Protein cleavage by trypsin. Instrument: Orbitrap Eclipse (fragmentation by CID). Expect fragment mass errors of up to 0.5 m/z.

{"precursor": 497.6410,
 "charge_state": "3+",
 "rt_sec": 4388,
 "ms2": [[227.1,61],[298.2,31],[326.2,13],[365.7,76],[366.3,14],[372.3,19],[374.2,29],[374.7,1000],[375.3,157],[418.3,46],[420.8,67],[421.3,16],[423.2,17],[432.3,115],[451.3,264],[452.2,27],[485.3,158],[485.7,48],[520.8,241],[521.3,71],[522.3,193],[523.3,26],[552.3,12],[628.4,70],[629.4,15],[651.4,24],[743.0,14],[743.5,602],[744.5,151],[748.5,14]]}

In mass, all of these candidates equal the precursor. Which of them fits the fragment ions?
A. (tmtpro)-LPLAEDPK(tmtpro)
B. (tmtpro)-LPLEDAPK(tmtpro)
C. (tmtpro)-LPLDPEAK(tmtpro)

Final answer: C, (tmtpro)-LPLDPEAK(tmtpro). Series b and y, matched ions: 4 for A, 4 for B and 10 for C.

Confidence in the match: near certain
Peak annotations: 365.7 y4-H2O^2 | 374.7 y4^2 | 418.3 b1 | 420.8 b5^2 | 432.3 y5^2 | 451.3 y1 | 452.2 y1 13C | 485.3 b6^2 | 520.8 b7^2 | 522.3 y2 | 523.3 y2 13C | 628.4 b3 | 629.4 b3 13C | 651.4 y3 | 743.5 b4 | 744.5 b4 13C | 748.5 y4